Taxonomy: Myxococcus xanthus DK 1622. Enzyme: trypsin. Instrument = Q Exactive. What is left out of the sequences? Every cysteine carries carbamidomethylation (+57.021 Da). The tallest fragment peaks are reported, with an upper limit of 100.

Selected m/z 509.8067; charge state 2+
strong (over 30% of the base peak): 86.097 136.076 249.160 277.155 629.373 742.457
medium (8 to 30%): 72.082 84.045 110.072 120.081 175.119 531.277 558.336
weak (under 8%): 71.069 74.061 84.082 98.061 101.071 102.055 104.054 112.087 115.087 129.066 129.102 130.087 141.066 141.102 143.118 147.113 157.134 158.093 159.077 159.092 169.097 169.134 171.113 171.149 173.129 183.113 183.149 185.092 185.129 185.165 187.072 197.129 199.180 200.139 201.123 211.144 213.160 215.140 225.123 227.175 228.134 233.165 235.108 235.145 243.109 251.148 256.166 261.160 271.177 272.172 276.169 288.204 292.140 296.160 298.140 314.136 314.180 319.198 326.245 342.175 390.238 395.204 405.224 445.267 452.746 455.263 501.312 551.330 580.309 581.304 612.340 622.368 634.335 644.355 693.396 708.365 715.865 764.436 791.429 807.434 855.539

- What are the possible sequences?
  YLIAGNVLR [secure]

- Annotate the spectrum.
  imm. V = 72.08, imm. L/I = 86.10, int AG-28 = 101.07, imm. R-17 = 112.09, int AG = 129.07, imm. Y = 136.08, int IA-28 = 157.13, y1-17 = 158.09, y1 = 175.12, int IA = 185.13, int VL-28 = 185.17, int LI-28 = 199.18, int VL = 213.16, int LI = 227.18, int AGN = 243.11, a2 = 249.16, y2-17 = 271.18, b2 = 277.16, y2 = 288.20, int AGNV = 342.18, b3 = 390.24, y4 = 501.31, y5 = 558.34, y6 = 629.37, y7 = 742.46, y8 = 855.54

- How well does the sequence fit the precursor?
  m/z calculated: 509.8058. Resulting error: +1.7 ppm.

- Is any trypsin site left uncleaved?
  There are none.

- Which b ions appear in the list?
  b2 and b3.